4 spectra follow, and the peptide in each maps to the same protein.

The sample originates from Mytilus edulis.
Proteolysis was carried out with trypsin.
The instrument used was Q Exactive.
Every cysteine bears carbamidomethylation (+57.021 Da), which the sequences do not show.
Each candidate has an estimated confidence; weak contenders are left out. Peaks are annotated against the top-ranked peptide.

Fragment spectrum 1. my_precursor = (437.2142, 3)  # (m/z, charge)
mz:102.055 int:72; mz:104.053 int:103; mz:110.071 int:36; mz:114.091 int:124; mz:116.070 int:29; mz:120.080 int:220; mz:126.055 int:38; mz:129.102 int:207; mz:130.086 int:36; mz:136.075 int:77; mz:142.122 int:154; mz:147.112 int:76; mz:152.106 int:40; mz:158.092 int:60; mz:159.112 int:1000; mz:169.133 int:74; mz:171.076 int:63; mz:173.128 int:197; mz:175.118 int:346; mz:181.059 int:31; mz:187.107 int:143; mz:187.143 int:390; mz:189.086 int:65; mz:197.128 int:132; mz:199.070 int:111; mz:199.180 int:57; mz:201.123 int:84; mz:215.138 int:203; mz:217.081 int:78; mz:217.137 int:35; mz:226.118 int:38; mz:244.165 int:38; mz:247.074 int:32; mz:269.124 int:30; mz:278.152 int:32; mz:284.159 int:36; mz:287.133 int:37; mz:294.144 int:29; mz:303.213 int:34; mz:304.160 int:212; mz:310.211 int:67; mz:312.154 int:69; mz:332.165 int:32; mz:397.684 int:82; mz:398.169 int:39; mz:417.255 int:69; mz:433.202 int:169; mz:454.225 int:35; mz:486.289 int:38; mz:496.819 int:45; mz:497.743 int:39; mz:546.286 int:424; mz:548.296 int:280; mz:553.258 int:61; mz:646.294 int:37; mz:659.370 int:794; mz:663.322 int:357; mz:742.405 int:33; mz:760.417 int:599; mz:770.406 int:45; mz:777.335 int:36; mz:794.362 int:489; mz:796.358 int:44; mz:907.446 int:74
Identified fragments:
ion	m/z
E immonium	102.055
M immonium	104.053
y1-NH3	158.092
a2	159.112
y1	175.118
b2	187.107
y2	303.213
y5(2+)	332.165
y6(2+)	397.684
y3	417.255
y7(2+)	454.225
y8(2+)	497.743
y4	548.296
y9-H2O(2+)	553.258
y5-NH3	646.294
y5	663.322
y6-NH3	777.335
y6	794.362
y7	907.446
Top hit: SVESIMDMNKR
Match probability: 99%

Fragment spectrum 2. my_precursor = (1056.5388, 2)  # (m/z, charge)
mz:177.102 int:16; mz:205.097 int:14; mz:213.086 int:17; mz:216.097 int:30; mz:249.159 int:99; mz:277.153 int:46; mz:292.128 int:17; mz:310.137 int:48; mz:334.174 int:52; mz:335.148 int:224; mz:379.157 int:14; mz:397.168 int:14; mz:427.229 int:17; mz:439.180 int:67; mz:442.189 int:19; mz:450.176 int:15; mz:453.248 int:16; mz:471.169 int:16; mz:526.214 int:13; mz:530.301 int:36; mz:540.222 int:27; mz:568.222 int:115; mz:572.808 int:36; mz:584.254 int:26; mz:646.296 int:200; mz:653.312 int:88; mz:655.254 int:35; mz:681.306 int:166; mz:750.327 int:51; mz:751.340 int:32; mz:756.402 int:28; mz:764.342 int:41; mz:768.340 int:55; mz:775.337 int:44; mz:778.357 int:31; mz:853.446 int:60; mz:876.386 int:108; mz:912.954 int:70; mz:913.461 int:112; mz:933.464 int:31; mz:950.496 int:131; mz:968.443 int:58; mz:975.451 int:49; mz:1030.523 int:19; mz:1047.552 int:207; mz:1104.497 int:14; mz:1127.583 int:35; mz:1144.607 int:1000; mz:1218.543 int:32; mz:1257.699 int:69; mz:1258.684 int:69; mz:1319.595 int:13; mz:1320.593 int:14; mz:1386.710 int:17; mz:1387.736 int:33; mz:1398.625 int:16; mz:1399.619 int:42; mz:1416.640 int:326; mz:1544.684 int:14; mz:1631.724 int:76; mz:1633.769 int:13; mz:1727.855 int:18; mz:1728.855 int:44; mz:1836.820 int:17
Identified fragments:
ion	m/z
internal-PD	213.086
internal-PPD	310.137
internal-SPPD	397.168
internal-PPDE	439.180
internal-PDEE	471.169
y4	530.301
internal-PPDEE	568.222
y10(2+)	572.808
internal-PDEEL	584.254
internal-PPDEEL	681.306
y6	756.402
y7	853.446
y16(2+)	912.954
y16(2+) M+1	913.461
y8-NH3	933.464
y8	950.496
b9	968.443
y9-NH3	1030.523
y9	1047.552
y10-NH3	1127.583
y10	1144.607
y11	1257.699
y12	1386.710
y15	1727.855
Top hit: TVSPPDEELPPPPPELQNR
Match probability: 99%

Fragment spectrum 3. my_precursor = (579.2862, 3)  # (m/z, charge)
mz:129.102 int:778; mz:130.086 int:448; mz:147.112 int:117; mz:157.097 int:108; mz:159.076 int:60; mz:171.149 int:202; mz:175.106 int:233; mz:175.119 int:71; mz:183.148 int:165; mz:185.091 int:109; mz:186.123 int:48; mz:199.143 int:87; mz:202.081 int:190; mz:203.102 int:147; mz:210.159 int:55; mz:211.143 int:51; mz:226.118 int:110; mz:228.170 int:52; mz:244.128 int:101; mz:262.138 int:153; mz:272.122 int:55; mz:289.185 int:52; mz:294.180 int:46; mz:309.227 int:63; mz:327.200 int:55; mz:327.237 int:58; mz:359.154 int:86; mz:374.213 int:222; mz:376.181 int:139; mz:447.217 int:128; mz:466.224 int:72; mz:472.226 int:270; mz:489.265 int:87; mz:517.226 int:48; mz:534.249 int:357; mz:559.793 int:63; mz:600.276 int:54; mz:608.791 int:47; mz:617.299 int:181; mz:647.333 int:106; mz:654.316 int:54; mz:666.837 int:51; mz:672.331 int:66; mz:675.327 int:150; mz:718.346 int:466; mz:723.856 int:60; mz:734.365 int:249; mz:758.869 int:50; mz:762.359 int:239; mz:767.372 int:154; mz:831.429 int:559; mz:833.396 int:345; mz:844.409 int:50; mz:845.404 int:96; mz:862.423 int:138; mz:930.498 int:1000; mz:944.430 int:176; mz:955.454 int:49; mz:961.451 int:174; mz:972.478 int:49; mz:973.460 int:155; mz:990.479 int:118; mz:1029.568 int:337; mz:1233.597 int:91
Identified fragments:
ion	m/z
y1-H2O	129.102
y1-NH3	130.086
y1	147.112
a2	175.106
b2-H2O	185.091
b2	203.102
y2-H2O	244.128
y2	262.138
b3-H2O	272.122
y3-NH3	359.154
y3	376.181
y4	447.217
y5-NH3	517.226
y5	534.249
y10(2+)	559.793
y11-NH3(2+)	608.791
y11(2+)	617.299
y6	647.333
y12(2+)	666.837
y13(2+)	723.856
y7	734.365
y14-NH3(2+)	758.869
y14(2+)	767.372
y8-H2O	844.409
y8	862.423
y9-H2O	972.478
y9-NH3	973.460
y9	990.479
y11	1233.597
Top hit: TTSNVDKQQSLSANDK
Match probability: 99%

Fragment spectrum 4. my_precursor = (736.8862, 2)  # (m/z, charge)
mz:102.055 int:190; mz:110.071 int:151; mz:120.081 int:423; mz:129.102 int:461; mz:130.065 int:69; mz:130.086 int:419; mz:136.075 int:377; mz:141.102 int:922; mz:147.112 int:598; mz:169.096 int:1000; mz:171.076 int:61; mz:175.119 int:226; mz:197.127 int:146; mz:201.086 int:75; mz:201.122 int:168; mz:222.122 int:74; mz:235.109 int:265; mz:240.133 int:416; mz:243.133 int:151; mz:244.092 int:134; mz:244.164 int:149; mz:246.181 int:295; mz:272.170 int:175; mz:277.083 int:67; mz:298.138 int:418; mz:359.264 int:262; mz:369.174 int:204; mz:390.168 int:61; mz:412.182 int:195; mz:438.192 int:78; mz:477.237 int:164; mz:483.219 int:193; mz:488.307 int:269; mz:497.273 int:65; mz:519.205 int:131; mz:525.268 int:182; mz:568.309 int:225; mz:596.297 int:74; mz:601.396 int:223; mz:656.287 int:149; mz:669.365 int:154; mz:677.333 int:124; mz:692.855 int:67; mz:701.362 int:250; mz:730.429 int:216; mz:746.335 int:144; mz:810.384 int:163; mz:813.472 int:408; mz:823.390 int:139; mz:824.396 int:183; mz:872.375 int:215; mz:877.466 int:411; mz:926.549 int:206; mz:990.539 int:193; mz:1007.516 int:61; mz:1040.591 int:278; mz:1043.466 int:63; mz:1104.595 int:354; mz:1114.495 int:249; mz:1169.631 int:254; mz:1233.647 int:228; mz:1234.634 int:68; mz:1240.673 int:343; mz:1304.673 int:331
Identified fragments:
ion	m/z
E immonium	102.055
y1-H2O	129.102
y1-NH3	130.086
a2	141.102
y1	147.112
b2	169.096
internal-AE	201.086
b3-H2O	222.122
b3	240.133
internal-EL	243.133
internal-EN	244.092
y2	246.181
internal-M(+15.99)E	277.083
internal-PAE	298.138
y3	359.264
b4	369.174
internal-IM(+15.99)E	390.168
internal-PAEN	412.182
b5	483.219
y4	488.307
internal-PAENI	525.268
a6	568.309
b6	596.297
y5	601.396
y12-CH4SO(2+)	669.365
y12-NH3(2+)	692.855
y12(2+)	701.362
y6	730.429
y7-CH4SO	813.472
b8	872.375
y7	877.466
y8-CH4SO	926.549
y8	990.539
y9-CH4SO	1040.591
y9	1104.595
b10	1114.495
y10-CH4SO	1169.631
y10	1233.647
y11-CH4SO	1240.673
y11	1304.673
Top hit: APAENIM(+15.99)ELELVK
Match probability: 99%

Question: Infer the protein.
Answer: DLG1 (MEDL_20733, A0A8S3RHZ5).

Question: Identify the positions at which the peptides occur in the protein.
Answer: TVSPPDEELPPPPPELQNR (97-115), APAENIMELELVK (270-282), TTSNVDKQQSLSANDK (623-638), SVESIMDMNKR (816-826).

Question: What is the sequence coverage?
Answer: The peptides cover 59 of the 886 residues, i.e. 7%.